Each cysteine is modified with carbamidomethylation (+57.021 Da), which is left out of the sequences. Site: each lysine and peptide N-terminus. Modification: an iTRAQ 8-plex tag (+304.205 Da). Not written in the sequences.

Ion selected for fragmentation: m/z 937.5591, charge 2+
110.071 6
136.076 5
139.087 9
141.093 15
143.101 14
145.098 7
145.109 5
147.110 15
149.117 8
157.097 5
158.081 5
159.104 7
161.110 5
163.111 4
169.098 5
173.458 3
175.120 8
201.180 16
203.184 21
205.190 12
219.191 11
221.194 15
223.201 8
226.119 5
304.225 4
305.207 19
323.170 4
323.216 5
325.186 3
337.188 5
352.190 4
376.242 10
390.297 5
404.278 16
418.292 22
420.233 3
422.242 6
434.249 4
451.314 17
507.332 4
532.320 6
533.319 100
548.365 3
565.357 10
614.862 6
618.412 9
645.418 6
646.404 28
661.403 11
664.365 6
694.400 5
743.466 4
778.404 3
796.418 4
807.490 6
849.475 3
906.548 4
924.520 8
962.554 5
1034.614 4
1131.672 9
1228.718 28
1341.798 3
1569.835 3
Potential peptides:
  IDIPPGAVLENK 0.99
Modifications: only the fixed ones
Elemental formula: C71[13C]14H144N20[15N]2O24
Calculated monoisotopic mass: 1873.1134 Da
Share of listed intensity explained: 44%
Cleavages seen: 10 of 11
Observed mass: 1873.104 Da
Order not fixed by the main ion series: G6-A7
Ions assigned: y1 451.314 | y2 565.357 | y3 694.400 | y4 807.490 | y5 906.548 | y7 1034.614 | y8 1131.672 | y9 1228.718 | y9^2 614.862 | y10 1341.798 | b1 418.292 | b2 533.319 | b3 646.404 | b4 743.466 | a1 390.297 | a3 618.412 | internal-PGA 226.119 | internal-PPGA 323.170 | internal-PGAV 325.186

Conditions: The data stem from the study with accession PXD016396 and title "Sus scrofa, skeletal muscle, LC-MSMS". The sample originates from Sus scrofa domesticus. Recorded for this sample: run type: fraction series; strain: Duroc x Landrace x Large White crossbred; material: longissimus dorsi skeletal muscle; multiplexed diets: control (1.31% lysine), lysine deficiency (0.83% lysine), lysine rescue, pooled reference; fraction: 14. The sample was digested using trypsin. How were the spectra acquired? On Orbitrap Fusion, using HCD.